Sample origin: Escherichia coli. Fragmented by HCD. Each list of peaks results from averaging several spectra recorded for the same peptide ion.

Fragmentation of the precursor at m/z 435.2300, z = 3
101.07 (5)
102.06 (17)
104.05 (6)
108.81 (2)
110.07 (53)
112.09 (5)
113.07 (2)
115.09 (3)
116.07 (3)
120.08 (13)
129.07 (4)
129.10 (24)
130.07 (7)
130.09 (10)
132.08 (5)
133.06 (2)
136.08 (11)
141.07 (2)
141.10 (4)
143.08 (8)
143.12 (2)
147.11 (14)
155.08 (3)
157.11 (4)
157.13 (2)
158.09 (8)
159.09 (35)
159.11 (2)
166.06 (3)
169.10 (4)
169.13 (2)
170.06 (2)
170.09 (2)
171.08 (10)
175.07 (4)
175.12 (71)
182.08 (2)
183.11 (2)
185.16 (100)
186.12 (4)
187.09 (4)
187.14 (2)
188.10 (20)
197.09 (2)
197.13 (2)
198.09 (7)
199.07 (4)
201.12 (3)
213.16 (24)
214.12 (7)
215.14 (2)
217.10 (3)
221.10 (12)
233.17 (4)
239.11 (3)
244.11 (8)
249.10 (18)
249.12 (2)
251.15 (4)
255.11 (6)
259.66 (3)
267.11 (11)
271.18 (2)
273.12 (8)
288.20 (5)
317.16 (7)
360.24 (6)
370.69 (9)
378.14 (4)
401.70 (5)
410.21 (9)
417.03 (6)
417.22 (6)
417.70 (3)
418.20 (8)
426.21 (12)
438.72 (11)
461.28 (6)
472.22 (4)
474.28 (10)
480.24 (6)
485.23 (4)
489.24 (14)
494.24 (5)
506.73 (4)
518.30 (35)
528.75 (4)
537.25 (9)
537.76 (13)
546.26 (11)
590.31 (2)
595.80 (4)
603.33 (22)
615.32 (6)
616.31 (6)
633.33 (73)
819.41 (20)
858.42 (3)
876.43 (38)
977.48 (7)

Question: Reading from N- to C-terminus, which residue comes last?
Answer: R, arginine.

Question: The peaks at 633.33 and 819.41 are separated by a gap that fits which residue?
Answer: Difference 186.08, in line with tryptophan (W) (residue mass 186.08).

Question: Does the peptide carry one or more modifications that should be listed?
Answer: Yes. Mods: deamidation on N7.

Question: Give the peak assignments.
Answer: 175.12: y1, 360.24: y3, 461.28: y4, 518.30: y5, 259.66: y5²⁺, 633.33: y6, 819.41: y7, 410.21: y7²⁺, 876.43: y8, 438.72: y8²⁺, 977.48: y9, 489.24: y9²⁺, 546.26: y10²⁺, 595.80: y11²⁺, 213.16: b2, 157.11: y1-H2O, 158.09: y1-NH3, 615.32: y6-H2O, 616.31: y6-NH3, 401.70: y7-NH3²⁺, 858.42: y8-H2O, 480.24: y9-H2O²⁺, 537.25: y10-H2O²⁺, 537.76: y10-NH3²⁺, 185.16: a2, 186.12: GK internal, 214.12: VN internal, 244.11: GW internal, 255.11: NTG-H2O internal, 273.12: NTG internal, 112.09: Imm-R-NH3, 159.09: Imm-W

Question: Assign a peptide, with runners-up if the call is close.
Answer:
1. LVNTGWN[Deamidated]GTGKR [0.99]

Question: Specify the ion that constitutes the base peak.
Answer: m/z 185.16 is due to a2, that is, the first 2 residues (LV), charge 1+, minus CO.